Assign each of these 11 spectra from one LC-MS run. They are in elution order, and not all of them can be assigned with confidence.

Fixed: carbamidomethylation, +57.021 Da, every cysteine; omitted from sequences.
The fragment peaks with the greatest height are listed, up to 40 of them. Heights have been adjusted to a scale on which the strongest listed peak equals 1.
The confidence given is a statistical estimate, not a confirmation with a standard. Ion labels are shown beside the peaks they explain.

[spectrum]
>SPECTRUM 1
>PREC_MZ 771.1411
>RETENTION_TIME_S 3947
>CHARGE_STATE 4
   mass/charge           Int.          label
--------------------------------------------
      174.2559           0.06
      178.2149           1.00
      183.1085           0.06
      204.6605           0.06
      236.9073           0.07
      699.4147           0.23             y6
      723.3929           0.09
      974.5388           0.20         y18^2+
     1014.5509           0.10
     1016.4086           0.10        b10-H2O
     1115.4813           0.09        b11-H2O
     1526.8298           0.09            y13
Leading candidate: ASYGHSQTDSVPGPAVAASK[GG]ENLPVLNTR selected as M+1
Confidence: 60%
Observed mass: 3080.535 Da (M+1 peak)

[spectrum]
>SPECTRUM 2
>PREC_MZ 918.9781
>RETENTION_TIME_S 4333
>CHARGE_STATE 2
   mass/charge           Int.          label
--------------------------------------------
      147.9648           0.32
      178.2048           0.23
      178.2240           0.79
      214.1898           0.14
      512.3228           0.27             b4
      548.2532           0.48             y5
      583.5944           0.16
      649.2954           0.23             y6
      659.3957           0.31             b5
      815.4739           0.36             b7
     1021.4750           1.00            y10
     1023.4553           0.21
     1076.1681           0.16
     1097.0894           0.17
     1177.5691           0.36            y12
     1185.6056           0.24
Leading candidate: K[GG]GVLFGVPGAFTPGCSK selected as M+1
Confidence: 90%
Intensity explained: 55% | Backbone bonds with an ion: 5 of 16 | Observed mass: 1835.942 Da (M+1 peak) | Order not shown by the fragments: K1-L4, G6-V7, P8-F11, P13-K17

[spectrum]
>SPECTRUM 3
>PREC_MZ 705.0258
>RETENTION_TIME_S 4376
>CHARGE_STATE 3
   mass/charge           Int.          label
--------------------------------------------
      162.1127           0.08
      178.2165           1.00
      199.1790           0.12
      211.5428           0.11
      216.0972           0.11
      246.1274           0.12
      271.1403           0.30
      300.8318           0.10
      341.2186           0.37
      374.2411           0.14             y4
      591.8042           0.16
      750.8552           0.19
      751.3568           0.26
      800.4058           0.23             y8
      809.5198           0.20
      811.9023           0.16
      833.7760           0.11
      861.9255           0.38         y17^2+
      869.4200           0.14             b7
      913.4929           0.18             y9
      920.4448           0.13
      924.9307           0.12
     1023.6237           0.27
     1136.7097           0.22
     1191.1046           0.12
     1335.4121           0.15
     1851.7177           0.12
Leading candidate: FK[GG]TSSGFGCILAHSMGLGK selected as M+1
Confidence: 85%
Intensity explained: 19% | Backbone bonds with an ion: 5 of 18 | Observed mass: 2112.056 Da (M+1 peak) | Order not shown by the fragments: F1-K2, T3-F7, G8-I10, A12-M15, G16-K19

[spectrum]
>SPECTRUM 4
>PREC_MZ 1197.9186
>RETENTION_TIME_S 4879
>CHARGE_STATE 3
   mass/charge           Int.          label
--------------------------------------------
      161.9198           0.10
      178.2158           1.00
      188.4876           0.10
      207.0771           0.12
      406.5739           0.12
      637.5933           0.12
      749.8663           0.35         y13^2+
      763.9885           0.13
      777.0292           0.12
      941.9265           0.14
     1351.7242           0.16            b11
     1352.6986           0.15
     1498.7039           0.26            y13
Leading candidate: LQALK[GG]EEPQTVPEMPGETPPLSPIDMESQER selected as M+1
Confidence: 60%
Observed mass: 3590.734 Da (M+1 peak)

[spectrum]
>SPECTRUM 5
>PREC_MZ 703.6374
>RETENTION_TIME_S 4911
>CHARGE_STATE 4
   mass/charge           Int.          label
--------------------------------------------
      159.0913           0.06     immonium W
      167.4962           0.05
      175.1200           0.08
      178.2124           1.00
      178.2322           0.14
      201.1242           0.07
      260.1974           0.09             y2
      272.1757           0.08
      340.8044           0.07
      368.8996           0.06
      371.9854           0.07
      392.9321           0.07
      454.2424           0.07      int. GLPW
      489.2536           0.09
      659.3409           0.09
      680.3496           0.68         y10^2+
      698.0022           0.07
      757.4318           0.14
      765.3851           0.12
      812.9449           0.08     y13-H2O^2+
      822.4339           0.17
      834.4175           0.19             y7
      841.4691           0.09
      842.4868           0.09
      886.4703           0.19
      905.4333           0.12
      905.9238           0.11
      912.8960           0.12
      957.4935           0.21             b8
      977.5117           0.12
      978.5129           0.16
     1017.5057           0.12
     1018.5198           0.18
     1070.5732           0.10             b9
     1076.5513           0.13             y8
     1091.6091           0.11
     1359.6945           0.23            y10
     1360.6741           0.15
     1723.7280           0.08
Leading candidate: AVQK[GG]TSDLIVLGLPWK[GG]TTEQDLK
Confidence: 35%
Observed mass: 2810.520 Da

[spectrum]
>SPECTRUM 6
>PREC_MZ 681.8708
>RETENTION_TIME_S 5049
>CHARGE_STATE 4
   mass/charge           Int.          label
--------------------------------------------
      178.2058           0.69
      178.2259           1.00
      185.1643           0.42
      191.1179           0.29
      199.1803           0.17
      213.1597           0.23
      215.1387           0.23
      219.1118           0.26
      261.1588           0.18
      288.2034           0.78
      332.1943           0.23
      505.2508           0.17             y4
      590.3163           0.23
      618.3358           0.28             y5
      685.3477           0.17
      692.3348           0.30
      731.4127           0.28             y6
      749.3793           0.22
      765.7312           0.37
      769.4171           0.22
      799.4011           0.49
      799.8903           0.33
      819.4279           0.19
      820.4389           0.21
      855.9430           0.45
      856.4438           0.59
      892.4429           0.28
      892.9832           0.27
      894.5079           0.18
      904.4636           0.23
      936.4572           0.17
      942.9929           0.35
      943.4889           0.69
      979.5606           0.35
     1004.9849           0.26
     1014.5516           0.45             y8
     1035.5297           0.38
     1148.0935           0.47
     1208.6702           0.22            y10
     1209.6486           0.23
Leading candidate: ISLGMPVGPNAHK[GG]VPPPWLIAMQR selected as M+1
Confidence: 60%
Observed mass: 2723.454 Da (M+1 peak)

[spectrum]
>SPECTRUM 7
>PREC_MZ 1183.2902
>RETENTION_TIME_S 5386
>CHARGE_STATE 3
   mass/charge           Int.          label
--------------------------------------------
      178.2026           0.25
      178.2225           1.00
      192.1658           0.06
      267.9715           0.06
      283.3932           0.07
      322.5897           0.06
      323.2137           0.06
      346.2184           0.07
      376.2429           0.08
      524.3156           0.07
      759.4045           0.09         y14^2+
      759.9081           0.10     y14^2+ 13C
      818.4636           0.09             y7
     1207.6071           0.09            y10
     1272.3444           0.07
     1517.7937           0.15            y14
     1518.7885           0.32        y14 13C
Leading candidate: MVNPTTVLESPHSLPAK[GG]LPGGVQNFPQFSALR selected as M+1
Confidence: 60%
Observed mass: 3546.849 Da (M+1 peak)

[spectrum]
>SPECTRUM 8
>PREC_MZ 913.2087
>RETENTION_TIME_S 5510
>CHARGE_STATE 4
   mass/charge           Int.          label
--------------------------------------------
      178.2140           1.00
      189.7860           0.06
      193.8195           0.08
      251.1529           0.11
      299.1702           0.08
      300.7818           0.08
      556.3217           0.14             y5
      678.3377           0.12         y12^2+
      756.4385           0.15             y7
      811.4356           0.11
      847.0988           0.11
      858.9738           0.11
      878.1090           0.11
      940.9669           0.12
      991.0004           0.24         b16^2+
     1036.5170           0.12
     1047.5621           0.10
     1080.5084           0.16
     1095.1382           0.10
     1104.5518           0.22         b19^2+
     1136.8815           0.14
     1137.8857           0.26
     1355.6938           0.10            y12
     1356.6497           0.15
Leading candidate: SVTQK[GG]HIQ[Deamidated]EWGPFDLVIGGSPCNDLSIVNPAR
Confidence: 15%
Next best: SVTQ[Deamidated]K[GG]HIQEWGPFDLVIGGSPCNDLSIVNPAR - 15%; SVTQK[GG]HIQEWGPFDLVIGGSPCN[Deamidated]DLSIVNPAR - 15%; SVTQK[GG]HIQEWGPFDLVIGGSPCNDLSIVNPAR selected as M+1 - 10%
A deamidated peptide is hard to tell from a heavier isotope of the unmodified one.
Observed mass: 3648.806 Da

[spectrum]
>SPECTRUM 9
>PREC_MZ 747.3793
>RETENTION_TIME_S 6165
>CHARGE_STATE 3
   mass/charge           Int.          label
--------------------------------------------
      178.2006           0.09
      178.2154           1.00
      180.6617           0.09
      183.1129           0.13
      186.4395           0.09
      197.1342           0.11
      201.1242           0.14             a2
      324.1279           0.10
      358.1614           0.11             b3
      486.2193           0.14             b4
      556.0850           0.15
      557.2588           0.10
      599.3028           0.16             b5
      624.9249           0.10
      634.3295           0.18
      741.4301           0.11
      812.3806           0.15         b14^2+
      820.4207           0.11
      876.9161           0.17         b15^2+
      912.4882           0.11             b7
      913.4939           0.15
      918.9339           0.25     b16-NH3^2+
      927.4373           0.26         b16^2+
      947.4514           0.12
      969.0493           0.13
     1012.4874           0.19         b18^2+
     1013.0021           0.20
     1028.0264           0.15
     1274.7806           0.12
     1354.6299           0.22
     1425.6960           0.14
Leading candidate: DLEQLAK[GG]MLGHSADETIGVV
Confidence: 90%
Intensity explained: 32% | Backbone bonds with an ion: 8 of 19 | Observed mass: 2239.116 Da | Order not shown by the fragments: D1-E3, A6-K7, M8-D14, I17-G18

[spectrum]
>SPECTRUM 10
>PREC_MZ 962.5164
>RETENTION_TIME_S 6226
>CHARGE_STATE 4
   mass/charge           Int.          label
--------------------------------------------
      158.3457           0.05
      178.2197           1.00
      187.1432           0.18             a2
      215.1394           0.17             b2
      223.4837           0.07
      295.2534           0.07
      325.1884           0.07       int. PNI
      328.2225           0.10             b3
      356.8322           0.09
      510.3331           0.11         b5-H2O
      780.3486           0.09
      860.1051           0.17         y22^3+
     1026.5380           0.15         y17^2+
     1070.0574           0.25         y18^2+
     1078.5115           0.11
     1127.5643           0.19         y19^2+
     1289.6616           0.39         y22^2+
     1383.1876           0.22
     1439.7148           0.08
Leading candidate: TILLSIQSLLGEPNIDSPLNTHAAELWK[GG]NPTAFK selected as M+1
Confidence: 45%
Next best: TILLSIQSLLGEPNIDSPLNTHAAELWKNPTAFK[GG] selected as M+1 - 10%
Same sequence; the site is what is uncertain.
Observed mass: 3846.036 Da (M+1 peak)

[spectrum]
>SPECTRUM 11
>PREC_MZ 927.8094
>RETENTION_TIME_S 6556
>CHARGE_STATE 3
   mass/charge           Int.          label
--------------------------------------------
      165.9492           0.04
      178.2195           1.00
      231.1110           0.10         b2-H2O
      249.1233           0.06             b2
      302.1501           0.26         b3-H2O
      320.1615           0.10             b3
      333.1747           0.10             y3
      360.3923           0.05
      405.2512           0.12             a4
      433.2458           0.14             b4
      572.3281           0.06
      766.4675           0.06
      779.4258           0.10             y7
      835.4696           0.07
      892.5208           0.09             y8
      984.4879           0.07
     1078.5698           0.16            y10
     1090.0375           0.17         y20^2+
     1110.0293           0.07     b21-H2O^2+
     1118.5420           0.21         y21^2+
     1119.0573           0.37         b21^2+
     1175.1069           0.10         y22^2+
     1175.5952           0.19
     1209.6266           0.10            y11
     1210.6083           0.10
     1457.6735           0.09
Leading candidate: FTAIIGPN[Deamidated]GSGK[GG]SNLMDAISFVLGEK
Confidence: 65%
Next best: FTAIIGPNGSGK[GG]SN[Deamidated]LMDAISFVLGEK - 20%
Observed mass: 2780.406 Da

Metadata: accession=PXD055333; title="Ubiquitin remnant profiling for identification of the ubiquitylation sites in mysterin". The sample was obtained from Homo sapiens. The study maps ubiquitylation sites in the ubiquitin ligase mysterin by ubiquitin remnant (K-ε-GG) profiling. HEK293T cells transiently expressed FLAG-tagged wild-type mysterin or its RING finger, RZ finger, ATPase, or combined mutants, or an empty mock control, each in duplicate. Sample details: strain: HEK293T; material: cells; genotype: mysterin RING finger mutant (H4014N) overexpression; extract: K-ε-GG ubiquitin remnant peptide enrichment. The digesting enzyme was trypsin. Measured on Orbitrap Fusion Lumos (HCD).